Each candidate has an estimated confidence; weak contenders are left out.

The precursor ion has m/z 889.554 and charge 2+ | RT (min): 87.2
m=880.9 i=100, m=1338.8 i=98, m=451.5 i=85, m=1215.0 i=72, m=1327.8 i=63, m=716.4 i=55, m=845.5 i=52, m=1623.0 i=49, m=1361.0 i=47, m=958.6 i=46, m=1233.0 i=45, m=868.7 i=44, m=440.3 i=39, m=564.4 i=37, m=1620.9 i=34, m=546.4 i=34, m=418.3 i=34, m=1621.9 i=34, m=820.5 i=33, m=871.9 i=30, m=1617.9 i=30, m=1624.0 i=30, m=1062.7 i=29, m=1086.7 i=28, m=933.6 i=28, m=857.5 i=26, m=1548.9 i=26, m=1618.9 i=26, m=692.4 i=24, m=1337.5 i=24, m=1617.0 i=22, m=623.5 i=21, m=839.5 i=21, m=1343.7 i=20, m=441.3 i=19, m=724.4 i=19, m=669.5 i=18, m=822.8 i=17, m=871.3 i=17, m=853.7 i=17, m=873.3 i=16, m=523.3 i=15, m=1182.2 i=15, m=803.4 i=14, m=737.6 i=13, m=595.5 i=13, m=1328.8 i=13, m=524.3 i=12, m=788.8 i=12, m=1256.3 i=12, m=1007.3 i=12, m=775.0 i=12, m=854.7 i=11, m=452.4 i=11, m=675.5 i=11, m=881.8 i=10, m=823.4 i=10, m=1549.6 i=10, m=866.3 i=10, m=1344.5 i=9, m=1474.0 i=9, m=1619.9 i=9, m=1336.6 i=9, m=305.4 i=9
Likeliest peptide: (+304.21)-IQGLELQQIK(+304.21)
Confidence: firm, 99%
Modified residues: a TMTpro tag on the N-terminus and a TMTpro tag on K10
Formula: C68[13C]14H142N16[15N]4O22
Calculated mass: 1777.0959 Da
Observed mass: 1777.093 Da
Stretches of unproven order: G3-L4
Identified fragments: 451.5 -> y(1), 564.4 -> y(2), 692.4 -> y(3), 820.5 -> y(4), 933.6 -> y(5), 1062.7 -> y(6), 1233.0 -> y(8), 1361.0 -> y(9), 418.3 -> b(1), 546.4 -> b(2), 716.4 -> b(4), 845.5 -> b(5), 958.6 -> b(6), 1086.7 -> b(7), 1327.8 -> b(9), 675.5 -> y(3)-NH3, 880.9 -> parent-H2O++, 452.4 -> y(1) iso1, 1328.8 -> b(9) iso1

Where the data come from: Species: Homo sapiens. Sample details: material: cultured cells; health: pancreatic ductal adenocarcinoma (KRAS mutant); extract: total peptides (global proteome); multiplexed conditions: SCH772984 1 uM vs vehicle (DMSO), 1 h and 24 h; fraction: 16. Enzymatic digestion was performed using trypsin. The measurements used Orbitrap Fusion Lumos as the mass spectrometer and CID for fragmentation. Fragment masses are of low resolution, good to about 0.5 m/z.